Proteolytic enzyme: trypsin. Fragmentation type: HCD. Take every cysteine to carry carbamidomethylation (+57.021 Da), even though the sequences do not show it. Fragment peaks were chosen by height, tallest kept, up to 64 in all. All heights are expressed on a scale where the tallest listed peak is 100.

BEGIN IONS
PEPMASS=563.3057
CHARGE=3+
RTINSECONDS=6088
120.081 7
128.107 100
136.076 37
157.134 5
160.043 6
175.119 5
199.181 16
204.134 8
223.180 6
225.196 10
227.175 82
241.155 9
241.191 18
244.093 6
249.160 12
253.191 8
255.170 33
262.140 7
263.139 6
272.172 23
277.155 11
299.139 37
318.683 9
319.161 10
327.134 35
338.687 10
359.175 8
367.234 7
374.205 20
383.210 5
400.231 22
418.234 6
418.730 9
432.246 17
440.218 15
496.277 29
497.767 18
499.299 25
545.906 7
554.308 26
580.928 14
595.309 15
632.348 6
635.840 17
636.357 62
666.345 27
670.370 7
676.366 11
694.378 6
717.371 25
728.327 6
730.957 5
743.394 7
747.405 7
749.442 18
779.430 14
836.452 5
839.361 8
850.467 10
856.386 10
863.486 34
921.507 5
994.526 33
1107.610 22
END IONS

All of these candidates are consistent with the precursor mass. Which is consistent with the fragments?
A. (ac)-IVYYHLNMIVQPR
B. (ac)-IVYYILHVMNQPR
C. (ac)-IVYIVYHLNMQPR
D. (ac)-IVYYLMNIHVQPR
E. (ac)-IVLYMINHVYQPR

Choose D, (ac)-IVYYLMNIHVQPR.

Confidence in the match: 99%
Assignments:
a1: 128.107
a2: 227.175
y5: 636.357
Y immonium: 136.076
int YY-28: 299.139
int YY: 327.134
y7: 863.486
y8: 994.526
b2: 255.170
y9(2+): 554.308
y11(2+): 717.371
y4: 499.299
y2: 272.172
y3: 400.231
y9: 1107.610
y6: 749.442
y8(2+): 497.767
y10(2+): 635.840
y7(2+): 432.246
b9(2+): 595.309
int YYL: 440.218
int YL-28: 249.160
b5-18: 676.366
int YL: 277.155
y5(2+): 318.683
int LMN: 359.175
b5: 694.378
b3: 418.234
int VY: 263.139
y1: 175.119